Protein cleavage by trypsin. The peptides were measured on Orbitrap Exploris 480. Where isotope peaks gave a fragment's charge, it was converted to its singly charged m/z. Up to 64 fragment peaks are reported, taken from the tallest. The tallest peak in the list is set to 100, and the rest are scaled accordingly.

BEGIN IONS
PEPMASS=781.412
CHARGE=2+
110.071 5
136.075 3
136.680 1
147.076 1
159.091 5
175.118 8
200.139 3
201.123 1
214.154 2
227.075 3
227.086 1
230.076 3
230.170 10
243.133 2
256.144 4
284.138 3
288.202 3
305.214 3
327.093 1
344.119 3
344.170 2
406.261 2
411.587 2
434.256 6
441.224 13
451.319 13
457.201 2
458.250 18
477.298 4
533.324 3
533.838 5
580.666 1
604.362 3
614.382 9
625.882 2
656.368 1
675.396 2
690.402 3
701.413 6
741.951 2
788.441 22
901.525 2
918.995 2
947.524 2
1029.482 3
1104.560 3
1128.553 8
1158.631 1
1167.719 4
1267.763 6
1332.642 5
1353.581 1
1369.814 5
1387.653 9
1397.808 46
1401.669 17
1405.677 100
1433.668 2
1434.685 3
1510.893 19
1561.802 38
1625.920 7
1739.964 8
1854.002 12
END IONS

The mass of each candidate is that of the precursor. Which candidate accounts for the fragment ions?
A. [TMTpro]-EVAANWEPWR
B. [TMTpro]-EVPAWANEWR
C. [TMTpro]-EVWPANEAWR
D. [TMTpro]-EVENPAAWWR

[TMTpro]-EVAANWEPWR, candidate A.

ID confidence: highly likely
Peak labels: immonium W at 159.091, y1 at 175.118, intact tag at 305.214, y2-NH3 at 344.170, a1 at 406.261, b1 at 434.256, y3-NH3 at 441.224, y3 at 458.250, b2 at 533.324, b3 at 604.362, b4 at 675.396, y8 at 1029.482, b7 at 1104.560, y9 at 1128.553, precursor at 1561.802